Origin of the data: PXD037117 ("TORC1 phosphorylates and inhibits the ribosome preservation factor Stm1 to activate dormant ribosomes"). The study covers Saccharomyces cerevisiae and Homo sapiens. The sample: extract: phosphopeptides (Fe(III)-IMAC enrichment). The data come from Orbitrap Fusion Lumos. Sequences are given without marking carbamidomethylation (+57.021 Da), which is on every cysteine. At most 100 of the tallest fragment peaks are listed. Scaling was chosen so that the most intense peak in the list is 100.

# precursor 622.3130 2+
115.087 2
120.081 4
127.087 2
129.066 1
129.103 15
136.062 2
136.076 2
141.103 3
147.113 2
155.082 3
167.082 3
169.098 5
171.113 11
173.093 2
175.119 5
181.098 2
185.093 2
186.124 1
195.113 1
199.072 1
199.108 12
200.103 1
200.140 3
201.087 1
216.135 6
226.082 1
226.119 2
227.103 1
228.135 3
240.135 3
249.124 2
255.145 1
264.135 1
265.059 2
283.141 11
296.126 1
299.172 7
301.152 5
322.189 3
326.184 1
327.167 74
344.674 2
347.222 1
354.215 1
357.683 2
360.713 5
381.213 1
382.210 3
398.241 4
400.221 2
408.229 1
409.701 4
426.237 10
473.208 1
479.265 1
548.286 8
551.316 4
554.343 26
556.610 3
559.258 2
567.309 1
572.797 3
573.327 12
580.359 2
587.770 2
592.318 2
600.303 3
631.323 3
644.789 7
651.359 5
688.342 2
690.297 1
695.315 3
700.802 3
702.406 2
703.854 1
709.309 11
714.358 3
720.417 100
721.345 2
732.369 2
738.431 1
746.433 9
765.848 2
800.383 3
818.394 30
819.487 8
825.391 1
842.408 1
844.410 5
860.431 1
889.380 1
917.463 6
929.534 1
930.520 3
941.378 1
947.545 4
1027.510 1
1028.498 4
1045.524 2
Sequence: no peptide assigned
Neutral mass: 1242.611 Da